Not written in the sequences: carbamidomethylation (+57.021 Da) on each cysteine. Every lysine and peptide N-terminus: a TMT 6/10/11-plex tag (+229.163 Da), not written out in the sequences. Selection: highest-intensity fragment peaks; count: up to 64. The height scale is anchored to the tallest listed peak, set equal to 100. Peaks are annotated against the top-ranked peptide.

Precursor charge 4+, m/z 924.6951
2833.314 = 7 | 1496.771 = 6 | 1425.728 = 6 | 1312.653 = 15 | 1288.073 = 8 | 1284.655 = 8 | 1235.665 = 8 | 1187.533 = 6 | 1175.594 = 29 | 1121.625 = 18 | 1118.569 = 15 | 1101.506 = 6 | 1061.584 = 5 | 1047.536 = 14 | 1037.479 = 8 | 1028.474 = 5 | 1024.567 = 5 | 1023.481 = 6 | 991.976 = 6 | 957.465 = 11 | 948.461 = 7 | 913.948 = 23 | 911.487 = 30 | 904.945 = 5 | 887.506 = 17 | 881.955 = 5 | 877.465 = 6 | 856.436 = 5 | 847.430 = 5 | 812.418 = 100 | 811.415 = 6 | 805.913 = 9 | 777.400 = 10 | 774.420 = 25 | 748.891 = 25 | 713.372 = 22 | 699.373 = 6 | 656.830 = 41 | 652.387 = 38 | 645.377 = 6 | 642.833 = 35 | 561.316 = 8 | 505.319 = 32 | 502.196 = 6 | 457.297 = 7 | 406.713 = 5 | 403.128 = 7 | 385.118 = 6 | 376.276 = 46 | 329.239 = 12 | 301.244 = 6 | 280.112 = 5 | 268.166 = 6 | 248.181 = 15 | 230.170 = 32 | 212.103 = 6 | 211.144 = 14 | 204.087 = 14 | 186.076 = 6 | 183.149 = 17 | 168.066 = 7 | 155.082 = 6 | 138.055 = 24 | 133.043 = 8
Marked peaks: y1 +K = 376.28, y2 +E = 505.32, y3 +F = 652.39, y4 +C = 812.42, y4^2 = 406.71, y5 +V = 911.49, y6 +L = 1024.57, y7 +P = 1121.63, y7^2 = 561.32, y9 +GG = 1235.67, b1 +V = 329.24, b2 +Q = 457.30, b4 +ST = 645.38, b5 +E = 774.42, b6 +L = 887.51, b7 +C = 1047.54, b8 +A = 1118.57, b9 +G = 1175.59, b10 +H = 1312.65, b10^2 = 656.83, b11 +L = 1425.73, b11^2 = 713.37, b12 +A = 1496.77, b12^2 = 748.89, b13^2 +G = 777.40, b14^2 +G = 805.91, b15^2 +T = 856.44, b16^2 +D = 913.95, b17^2 +S = 957.47, b18^2 +C = 1037.48, b19^2 +Q = 1101.51, b21^2 +GD = 1187.53, b24^2 +SGG = 1288.07, b15-H2O^2 = 847.43, b16-H2O^2 = 904.95, b17-H2O^2 = 948.46, b18-H2O^2 = 1028.47, a1 = 301.24, a10 = 1284.66, int. GP = 155.08, int. PL-CO = 183.15, int. PL = 211.14, int. GGP = 212.10, int. GPL = 268.17, immonium C(cam) = 133.04, intact tag = 230.17
Peptide: VQSTELCAGHLAGGTDSCQGDSGGPLVCFEK
Confidence: near certain
Lower-ranked matches: none close
Formula: C148[13C]8H249N41[15N]2O54S3
Share of listed intensity explained: 81%
Cleavages seen: 27 of 30
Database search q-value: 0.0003
Protein: Plasminogen (PLG, P00747)
Protein positions: 739-769

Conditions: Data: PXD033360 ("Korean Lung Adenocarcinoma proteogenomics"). Species of origin: Homo sapiens. Conditions of this sample: material: lung tissue; clinical group: never-smoker lung adenocarcinoma without EGFR or ALK alteration; extract: tryptic peptides, high-pH reversed-phase fraction, global proteome; fraction: 8. The peptides come from proteins digested with trypsin. Spectra from Q Exactive, fragmentation method HCD.